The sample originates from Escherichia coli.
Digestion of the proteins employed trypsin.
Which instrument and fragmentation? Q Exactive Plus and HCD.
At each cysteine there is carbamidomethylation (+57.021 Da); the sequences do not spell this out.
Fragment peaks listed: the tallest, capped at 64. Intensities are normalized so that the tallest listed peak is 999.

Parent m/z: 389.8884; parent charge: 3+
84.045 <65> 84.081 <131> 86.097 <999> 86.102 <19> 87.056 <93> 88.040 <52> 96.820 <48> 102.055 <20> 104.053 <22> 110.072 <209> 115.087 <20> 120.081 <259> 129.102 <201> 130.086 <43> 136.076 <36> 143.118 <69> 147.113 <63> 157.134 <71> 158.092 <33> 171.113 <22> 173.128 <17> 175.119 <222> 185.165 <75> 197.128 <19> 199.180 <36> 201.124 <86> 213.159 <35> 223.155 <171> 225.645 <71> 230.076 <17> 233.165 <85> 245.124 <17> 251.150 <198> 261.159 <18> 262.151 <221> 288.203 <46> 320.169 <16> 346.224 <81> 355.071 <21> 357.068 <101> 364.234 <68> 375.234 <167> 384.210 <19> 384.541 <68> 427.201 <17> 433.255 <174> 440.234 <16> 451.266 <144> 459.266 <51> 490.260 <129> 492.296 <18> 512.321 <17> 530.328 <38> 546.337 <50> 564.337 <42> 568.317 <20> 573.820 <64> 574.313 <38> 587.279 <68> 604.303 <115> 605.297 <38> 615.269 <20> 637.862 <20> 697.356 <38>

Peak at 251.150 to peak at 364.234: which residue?
The gap equals 113.084 and corresponds to leucine or isoleucine (L/I), which has a residue mass of 113.084.

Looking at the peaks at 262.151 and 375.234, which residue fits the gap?
For a gap of 113.083, the match is leucine or isoleucine (L/I), with residue mass 113.084.

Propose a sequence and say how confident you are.
HIISINDLSR (near certain)

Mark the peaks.
86.10	Imm-L/I
87.06	Imm-N
88.04	Imm-D
110.07	Imm-H
158.09	y(1)-NH3
173.13	int IS-CO
175.12	y(1)
201.12	int IS
223.16	a(2)
230.08	int ND
245.12	y(2)-NH3
251.15	b(2)
262.15	y(2)
346.22	b(3)-H2O
364.23	b(3)
375.23	y(3)
384.21	precursor-NH3^3
433.26	b(4)-H2O
451.27	b(4)
490.26	y(4)
546.34	b(5)-H2O
587.28	y(5)-NH3
604.30	y(5)